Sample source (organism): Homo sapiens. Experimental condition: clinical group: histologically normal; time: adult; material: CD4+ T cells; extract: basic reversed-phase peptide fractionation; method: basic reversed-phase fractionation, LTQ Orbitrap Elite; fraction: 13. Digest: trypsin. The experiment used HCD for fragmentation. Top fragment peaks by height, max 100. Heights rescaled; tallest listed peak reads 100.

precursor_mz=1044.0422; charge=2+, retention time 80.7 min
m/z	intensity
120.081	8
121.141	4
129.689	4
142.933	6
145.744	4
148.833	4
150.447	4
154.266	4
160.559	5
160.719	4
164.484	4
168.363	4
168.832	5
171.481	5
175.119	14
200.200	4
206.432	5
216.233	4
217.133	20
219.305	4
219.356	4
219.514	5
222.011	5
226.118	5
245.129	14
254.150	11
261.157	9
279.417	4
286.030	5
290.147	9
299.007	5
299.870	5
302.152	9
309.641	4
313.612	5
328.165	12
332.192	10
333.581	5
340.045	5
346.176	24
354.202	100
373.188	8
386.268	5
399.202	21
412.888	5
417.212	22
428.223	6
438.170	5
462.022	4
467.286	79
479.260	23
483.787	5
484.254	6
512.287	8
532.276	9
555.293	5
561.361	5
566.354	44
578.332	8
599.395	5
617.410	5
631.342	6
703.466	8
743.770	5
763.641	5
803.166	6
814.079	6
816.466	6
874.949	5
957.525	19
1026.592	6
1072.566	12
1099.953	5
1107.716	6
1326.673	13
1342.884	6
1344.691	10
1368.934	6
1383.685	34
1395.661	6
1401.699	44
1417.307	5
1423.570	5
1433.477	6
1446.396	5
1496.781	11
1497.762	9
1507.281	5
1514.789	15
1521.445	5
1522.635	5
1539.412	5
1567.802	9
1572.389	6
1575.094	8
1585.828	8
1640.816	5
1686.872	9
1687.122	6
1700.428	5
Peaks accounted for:
175.119 → y1
290.147 → y2
532.276 → y4
631.342 → y5
957.525 → y9
1072.566 → y10
1344.691 → y13
1401.699 → y14
1514.789 → y15
1585.828 → y16
1686.872 → y17
254.150 → b2
1326.673 → y13-H2O
1383.685 → y14-H2O
1496.781 → y15-H2O
1497.762 → y15-NH3
1567.802 → y16-H2O
484.254 → b4-H2O
555.293 → b5-H2O
328.165 → internal-PFT-H2O
346.176 → internal-PFT
417.212 → internal-PFTA
120.081 → immonium F
Peptide call: [Carbamyl]-LPFTALGSGQDAALAVLEDR
Match confidence: almost certain
Modified residues: carbamylation on the N-terminus | Molecular formula: C91H147N25O31 | Theoretical neutral mass: 2086.0695 Da | Protein match: Proteasome subunit beta type-10 (PSMB10, P40306) | Location: 161-180 | Species: Homo sapiens | Order not shown by the fragments: L1-P2, S8-Q10, A12-A15, L17-E18